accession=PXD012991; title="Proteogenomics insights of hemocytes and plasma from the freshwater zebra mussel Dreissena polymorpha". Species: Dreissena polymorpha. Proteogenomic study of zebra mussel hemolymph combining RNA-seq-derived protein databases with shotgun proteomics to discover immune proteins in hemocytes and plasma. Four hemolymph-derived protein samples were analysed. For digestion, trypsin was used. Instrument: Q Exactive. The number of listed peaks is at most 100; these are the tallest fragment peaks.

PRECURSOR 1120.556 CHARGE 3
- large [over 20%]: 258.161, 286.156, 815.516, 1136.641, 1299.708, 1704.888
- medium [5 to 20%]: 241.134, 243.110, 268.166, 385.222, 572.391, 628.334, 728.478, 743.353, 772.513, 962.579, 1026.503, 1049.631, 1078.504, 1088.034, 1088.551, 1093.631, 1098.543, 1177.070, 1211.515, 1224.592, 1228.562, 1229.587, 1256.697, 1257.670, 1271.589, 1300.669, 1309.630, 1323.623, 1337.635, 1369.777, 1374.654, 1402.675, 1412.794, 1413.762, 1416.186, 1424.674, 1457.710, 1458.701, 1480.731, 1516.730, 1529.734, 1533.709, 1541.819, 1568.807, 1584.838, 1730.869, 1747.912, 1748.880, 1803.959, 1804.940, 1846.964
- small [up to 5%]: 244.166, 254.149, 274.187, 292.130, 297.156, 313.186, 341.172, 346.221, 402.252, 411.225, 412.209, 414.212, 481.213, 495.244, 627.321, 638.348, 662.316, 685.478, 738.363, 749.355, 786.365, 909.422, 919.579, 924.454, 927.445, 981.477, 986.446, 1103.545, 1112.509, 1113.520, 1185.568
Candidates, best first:
  VWVQNQDYTNQHVYGDLYSSFSGVLLK[Carbamyl]R, probability 0.90
Formula: C152H223N41O46; Monoisotopic mass: 3358.6371 Da; Backbone bonds with an ion: 14 of 27; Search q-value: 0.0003; Protein match: C1q domain-containing protein (DPMN_087545, A0A9D4KSK7); Location: 194-221; Taxon: Dreissena polymorpha; Order not shown by the fragments: V1-W2, Q4-N5, Q6-H12, G15-D16, G23-V24, K27-R28
Peak assignments: y2 = 346.221; y4 = 572.391; y6 = 728.478; y7 = 815.516; y8 = 962.579; y10 = 1136.641; y11 = 1299.708; y12 = 1412.794; y14 = 1584.838; y15 = 1747.912; y16 = 1846.964; b2 = 286.156; b3 = 385.222; b5 = 627.321; b18 2+ = 1112.509; y15-NH3 = 1730.869; b6-NH3 = 738.363; a2 = 258.161; int(QN) = 243.110; int(FSG) = 292.130; int(WVQ) = 414.212; int(TNQH) = 481.213